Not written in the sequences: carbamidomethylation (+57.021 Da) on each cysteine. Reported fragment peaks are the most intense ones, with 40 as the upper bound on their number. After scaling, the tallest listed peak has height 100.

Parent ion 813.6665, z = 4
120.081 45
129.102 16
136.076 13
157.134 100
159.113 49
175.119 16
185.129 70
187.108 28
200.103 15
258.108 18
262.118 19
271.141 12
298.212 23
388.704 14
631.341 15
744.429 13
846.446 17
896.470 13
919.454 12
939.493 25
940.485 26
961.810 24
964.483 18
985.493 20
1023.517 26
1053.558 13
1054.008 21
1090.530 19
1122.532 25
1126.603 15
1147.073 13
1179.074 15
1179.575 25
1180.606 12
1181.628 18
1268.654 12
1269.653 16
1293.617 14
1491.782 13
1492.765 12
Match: AILAGAAVEVLHNFTLIHDDIM[Oxidation]DQDTTRR (confidence 90%)
Elemental formula: C140H227N41O46S; Theoretical neutral mass: 3250.6405 Da; Explained intensity: 53%; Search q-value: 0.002; Neutral mass: 3250.637 Da
Peaks accounted for: 120.08 is Imm-F; 157.13 is a2; 175.12 is y1; 185.13 is b2; 200.10 is int(AGA); 262.12 is int(NF); 271.14 is int(AGAA); 298.21 is b3; 388.70 is y6++; 961.81 is y25+++; 985.49 is y26+++; 1054.01 is y17++; 1090.53 is y18-CH4SO++; 1122.53 is y18++; 1147.07 is y19-CH4SO++; 1179.07 is y19++; 1179.58 is y19++ iso1

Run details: Conditions of this sample: organism: Metallosphaera javensis and Candidatus Micrarchaeota ARM-1; material: whole cells; treatment: co-culture with symbiont ARM-1. The sample was digested using trypsin. The mass spectrometer used was Orbitrap Exploris 480, with HCD as the fragmentation method.